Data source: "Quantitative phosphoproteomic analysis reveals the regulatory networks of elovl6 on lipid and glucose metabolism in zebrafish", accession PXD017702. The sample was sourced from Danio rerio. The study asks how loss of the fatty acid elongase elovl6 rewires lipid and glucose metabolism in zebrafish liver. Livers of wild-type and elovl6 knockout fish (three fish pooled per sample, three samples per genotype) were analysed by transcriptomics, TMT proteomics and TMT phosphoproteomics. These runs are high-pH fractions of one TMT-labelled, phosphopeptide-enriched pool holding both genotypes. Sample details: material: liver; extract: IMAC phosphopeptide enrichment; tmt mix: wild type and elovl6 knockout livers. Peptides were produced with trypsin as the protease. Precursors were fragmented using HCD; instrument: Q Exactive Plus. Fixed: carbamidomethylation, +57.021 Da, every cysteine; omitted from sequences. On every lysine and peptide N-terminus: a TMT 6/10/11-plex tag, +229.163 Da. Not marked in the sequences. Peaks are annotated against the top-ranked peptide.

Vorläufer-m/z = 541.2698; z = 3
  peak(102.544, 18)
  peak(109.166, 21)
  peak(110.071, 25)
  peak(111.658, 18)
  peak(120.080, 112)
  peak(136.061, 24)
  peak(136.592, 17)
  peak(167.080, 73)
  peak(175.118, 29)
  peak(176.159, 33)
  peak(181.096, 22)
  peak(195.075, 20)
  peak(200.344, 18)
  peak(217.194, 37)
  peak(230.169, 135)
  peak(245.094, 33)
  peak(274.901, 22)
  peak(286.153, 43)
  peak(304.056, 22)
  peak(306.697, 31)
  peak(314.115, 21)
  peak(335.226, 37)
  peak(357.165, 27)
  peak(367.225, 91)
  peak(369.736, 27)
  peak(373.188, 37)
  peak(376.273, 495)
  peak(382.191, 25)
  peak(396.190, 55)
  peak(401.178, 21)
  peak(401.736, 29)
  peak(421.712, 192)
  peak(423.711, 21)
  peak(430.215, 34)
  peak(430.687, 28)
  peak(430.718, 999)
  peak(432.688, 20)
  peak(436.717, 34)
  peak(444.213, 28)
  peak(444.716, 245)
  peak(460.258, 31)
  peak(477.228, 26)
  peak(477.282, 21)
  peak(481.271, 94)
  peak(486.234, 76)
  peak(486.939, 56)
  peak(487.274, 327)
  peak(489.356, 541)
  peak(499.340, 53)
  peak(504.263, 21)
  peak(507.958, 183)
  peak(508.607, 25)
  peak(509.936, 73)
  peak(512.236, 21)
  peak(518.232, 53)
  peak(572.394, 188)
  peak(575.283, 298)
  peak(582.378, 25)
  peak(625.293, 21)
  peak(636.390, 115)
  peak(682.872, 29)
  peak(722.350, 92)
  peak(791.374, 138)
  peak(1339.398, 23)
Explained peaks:
376.27 → y1
489.36 → y2
636.39 → y3
367.23 → y4^2+
460.26 → b2
575.28 → b3
722.35 → b4
572.39 → y3-CH4SO
335.23 → y4-CH4SO^2+
401.74 → y5-H3PO4^2+
791.37 → b5-H3PO4
508.61 → precursor-H3PO4^3+
120.08 → imm. F
230.17 → cleaved tag
Proposed peptides: {"TEDFS[Phospho]PM[Oxidation]IK": "99%"}
PTMs: phosphorylation on S5 and oxidation on M7; Theoretical neutral mass: 1620.7876 Da; Precursor mass error: -0.0 ppm; Matched intensity: 40%; Bond coverage: 7 of 8; Protein: Glucocorticoid receptor (nr3c1, Q1XHK0); Position in protein: 144-152; Organism: Danio rerio; Residues the ladder does not order: T1-E2